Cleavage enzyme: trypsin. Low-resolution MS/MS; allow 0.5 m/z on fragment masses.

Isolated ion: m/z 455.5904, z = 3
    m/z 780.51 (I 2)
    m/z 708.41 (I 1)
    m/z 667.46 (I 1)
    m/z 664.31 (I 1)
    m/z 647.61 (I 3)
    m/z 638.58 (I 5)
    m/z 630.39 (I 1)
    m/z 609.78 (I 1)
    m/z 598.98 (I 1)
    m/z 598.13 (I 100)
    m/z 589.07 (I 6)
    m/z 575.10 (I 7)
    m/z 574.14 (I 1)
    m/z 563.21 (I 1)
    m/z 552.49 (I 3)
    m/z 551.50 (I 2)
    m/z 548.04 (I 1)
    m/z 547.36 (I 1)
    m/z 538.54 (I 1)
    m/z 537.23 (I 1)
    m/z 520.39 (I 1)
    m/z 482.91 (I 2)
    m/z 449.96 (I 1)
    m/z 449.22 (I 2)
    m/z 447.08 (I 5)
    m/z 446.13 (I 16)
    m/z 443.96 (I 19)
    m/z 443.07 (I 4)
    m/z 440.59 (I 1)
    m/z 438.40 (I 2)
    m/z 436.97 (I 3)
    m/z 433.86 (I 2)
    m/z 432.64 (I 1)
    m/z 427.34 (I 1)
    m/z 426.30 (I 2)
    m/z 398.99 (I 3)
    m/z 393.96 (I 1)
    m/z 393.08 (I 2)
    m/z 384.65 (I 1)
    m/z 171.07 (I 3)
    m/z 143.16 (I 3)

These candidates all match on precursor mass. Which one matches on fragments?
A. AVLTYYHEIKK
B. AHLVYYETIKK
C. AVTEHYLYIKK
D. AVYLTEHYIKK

Pick C, AVTEHYLYIKK. The matched b and y ions number 5 for A, 3 for B, 9 for C and 7 for D.

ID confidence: near certain, 99%
What each peak is: a2 143.16, b2 171.07, y4 551.50, y9-18^2 589.07, y9^2 598.13, y10-18^2 638.58